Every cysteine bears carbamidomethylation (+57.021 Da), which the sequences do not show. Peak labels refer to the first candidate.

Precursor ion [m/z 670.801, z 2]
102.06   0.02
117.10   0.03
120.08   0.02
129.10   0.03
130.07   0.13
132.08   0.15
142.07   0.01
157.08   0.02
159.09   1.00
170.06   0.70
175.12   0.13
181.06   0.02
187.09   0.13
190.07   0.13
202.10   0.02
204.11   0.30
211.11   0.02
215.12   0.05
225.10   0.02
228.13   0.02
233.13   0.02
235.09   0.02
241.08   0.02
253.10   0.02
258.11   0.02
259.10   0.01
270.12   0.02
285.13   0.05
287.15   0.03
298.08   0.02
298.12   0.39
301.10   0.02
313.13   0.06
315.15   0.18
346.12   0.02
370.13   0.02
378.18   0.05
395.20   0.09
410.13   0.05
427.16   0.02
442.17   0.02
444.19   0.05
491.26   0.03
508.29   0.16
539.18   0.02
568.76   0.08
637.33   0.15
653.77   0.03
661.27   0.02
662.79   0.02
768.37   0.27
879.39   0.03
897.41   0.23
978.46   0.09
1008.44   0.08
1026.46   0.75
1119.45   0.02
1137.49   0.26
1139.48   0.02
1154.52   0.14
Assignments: none made
Interpretation: unidentified

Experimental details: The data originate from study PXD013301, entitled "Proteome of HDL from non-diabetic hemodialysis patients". The sample was obtained from Homo sapiens. The sample: material: HDL from plasma; clinical group: hemodialysis, non-diabetic. The protease used was trypsin. The mass spectrometer used for acquisition was Q Exactive.